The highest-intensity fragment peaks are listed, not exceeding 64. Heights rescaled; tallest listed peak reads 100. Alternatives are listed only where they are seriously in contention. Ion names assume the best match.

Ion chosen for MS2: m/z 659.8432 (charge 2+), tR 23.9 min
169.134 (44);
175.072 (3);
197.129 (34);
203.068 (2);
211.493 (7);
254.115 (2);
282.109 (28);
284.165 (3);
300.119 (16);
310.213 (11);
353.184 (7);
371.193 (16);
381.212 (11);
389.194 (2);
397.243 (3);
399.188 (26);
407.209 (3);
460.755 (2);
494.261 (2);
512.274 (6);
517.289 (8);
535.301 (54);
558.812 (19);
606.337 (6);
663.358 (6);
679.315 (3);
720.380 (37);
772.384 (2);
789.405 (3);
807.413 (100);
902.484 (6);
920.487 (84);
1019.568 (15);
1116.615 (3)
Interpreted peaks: {"535.30": "y5+", "606.34": "y6+ +A", "663.36": "y7+ +G", "720.38": "y8+ +G", "807.41": "y9+ +S", "920.49": "y10+ +L", "460.76": "y10++", "1019.57": "y11+ +V", "1116.62": "y12+ +P", "558.81": "y12++", "203.07": "b2+ +DS", "300.12": "b3+ +P", "399.19": "b4+ +V", "512.27": "b5+ +L", "789.41": "y9-H2O+", "902.48": "y10-H2O+", "282.11": "b3-H2O+", "494.26": "b5-H2O+", "175.07": "a2+", "371.19": "a4+", "169.13": "int(PV-CO)", "197.13": "int(PV)", "310.21": "int(PVL)", "389.19": "int(PGPH)", "397.24": "int(SPVL)"}
Proposed sequence: DSPVLSGGAPGPHK
Probability: 0.99
Other candidates: none close
Modifications: none; Theoretical neutral mass: 1317.6677 Da; Error: +3.1 ppm; Backbone bonds with an ion: 8 of 13; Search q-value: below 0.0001; Protein's organism: Brucella abortus; Order not shown by the fragments: D1-S2, P10-K14

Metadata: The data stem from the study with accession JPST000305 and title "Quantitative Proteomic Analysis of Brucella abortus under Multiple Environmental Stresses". Sample: Brucella abortus. Conditions of this sample: strain: 104-M; material: cells. The digesting enzyme was trypsin. Run on Q Exactive.